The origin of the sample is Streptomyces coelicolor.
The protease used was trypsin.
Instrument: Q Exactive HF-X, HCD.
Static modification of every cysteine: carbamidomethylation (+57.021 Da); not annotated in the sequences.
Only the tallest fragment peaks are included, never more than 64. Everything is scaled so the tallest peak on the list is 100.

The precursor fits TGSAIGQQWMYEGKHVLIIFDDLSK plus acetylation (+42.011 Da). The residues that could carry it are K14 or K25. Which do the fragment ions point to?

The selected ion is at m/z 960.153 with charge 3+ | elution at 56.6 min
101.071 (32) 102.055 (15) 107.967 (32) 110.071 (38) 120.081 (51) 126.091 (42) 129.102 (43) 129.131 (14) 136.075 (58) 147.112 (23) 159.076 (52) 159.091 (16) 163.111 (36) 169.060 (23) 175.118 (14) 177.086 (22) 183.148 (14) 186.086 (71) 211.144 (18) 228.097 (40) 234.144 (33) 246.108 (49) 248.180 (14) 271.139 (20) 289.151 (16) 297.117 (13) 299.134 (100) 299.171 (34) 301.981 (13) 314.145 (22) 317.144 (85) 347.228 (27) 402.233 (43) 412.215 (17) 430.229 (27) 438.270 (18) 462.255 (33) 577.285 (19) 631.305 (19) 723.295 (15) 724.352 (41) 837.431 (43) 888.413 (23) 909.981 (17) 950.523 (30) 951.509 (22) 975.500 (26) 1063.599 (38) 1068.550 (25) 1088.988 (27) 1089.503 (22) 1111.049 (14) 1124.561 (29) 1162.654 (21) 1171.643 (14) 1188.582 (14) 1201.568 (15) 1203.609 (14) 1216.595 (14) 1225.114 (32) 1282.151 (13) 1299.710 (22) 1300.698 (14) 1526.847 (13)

The modified residue is K14: TGSAIGQQWMYEGK(ac)HVLIIFDDLSK. It is K14, and not K25, that fits y6 at 724.352, y7 at 837.431 and y9 at 1063.599.

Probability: 99%
Peak assignments: immonium Q at 101.07; immonium E at 102.06; immonium H at 110.07; immonium F at 120.08; immonium K(ac)-NH3 at 126.09; y1-H2O at 129.10; immonium Y at 136.08; y1 at 147.11; b2 at 159.08; immonium W at 159.09; internal GQ at 186.09; b3-H2O at 228.10; y2 at 234.14; b3 at 246.11; a4 at 289.15; b4-H2O at 299.13; internal IGQ at 299.17; internal GQQ at 314.15; b4 at 317.14; y3 at 347.23; a5 at 402.23; b5-H2O at 412.22; b5 at 430.23; y4 at 462.26; y5 at 577.29; y6 at 724.35; y7 at 837.43; y15(2+) at 909.98; y8 at 950.52; y16(2+) at 975.50; y9 at 1063.60; y17(2+) at 1068.55; y20-NH3(2+) at 1216.60; y20(2+) at 1225.11; y13 at 1526.85